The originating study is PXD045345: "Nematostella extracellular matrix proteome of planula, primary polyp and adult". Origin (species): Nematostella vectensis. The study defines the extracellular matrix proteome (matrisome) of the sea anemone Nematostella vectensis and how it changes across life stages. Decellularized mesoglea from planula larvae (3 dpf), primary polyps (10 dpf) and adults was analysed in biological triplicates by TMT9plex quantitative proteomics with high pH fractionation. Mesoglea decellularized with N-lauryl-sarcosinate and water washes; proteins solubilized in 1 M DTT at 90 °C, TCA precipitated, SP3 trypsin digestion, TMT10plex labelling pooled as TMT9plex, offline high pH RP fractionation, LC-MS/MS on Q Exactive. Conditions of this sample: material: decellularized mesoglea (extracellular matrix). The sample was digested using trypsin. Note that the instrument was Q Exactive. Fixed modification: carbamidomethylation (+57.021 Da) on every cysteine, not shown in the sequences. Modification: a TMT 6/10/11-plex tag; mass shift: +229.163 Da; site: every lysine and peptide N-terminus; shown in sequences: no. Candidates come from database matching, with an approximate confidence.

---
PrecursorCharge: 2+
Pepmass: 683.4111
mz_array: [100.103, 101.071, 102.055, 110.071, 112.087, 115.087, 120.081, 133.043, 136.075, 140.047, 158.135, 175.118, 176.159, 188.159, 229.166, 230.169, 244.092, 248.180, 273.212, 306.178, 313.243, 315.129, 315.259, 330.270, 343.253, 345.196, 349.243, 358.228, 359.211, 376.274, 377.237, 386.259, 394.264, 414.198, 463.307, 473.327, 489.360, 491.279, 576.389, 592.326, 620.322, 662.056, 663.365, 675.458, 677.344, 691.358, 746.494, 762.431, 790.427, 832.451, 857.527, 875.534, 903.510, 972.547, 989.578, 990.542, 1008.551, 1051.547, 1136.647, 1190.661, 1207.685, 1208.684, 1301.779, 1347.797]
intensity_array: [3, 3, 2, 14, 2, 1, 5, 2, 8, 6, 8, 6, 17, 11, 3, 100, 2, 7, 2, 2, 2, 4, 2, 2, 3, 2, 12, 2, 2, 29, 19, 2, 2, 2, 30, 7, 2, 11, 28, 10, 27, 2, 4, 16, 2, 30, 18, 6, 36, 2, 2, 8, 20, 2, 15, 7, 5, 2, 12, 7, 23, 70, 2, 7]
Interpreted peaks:
immonium E 102.06
immonium F 120.08
tag ion 230.17
int(NE) 244.09
int(NEA) 315.13
a1+ 349.24
y1+ 376.27
b1+ 377.24
int(NEAV) 414.20
y2+ 463.31
b2+ 491.28
y3+ 576.39
a3+ 592.33
b3+ 620.32
a4+ 663.37
y4+ 675.46
b4+ 691.36
y5+ 746.49
a5+ 762.43
b5+ 790.43
y6-H2O+ 857.53
y6+ 875.53
b6+ 903.51
y7+ 989.58
b7+ 990.54
Sequence: FNEAVISK
Conf.: very strong, 99%
Alternative assignments: none found
PTMs: only the fixed ones; Mass error: +0.5 ppm; Backbone bonds with an ion: 7 of 7; Measured neutral mass: 1364.808 Da; Order not fixed by the main ion series: none